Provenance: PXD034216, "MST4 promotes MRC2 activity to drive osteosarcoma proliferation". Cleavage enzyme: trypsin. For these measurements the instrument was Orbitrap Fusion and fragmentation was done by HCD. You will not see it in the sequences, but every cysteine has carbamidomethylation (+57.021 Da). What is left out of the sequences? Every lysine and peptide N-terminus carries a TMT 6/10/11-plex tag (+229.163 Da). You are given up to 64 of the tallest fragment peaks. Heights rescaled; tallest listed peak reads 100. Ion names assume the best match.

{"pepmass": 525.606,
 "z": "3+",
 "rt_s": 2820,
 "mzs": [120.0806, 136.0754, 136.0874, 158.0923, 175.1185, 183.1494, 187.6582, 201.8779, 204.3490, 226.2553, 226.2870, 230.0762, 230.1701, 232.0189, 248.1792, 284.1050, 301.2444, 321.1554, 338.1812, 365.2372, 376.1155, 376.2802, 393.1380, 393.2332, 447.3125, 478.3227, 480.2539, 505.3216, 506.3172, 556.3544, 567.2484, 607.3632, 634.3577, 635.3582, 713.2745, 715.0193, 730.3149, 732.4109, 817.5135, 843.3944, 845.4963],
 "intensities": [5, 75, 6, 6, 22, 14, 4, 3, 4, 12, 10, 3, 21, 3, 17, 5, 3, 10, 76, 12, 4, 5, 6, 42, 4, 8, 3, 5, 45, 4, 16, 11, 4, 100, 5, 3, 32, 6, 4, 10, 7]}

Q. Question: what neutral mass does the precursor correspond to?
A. Subtract 1.00728 from the m/z and multiply the result by 3: 1573.796 Da.

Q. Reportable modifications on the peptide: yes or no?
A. No reportable modification.

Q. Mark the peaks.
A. {"b3": 635.3582, "y2": 338.1812, "Imm-Y": 136.0754, "b2": 506.3172, "b1": 393.2332, "y5": 730.3149, "y1": 175.1185, "cleaved tag": 230.1701, "y4": 567.2484, "a1": 365.2372, "a3": 607.3632, "y6": 843.3944, "y2-NH3": 321.1554, "a2": 478.3227, "b5": 845.4963, "internal-YND": 393.1380, "y1-NH3": 158.0923, "b4": 732.4109, "internal-ND": 230.0762}

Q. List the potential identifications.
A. {"YLEPLYNDYR": "almost certain, 99%"}

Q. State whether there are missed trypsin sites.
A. Missed sites: 0.

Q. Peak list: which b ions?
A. b1, b2, b3, b4 and b5.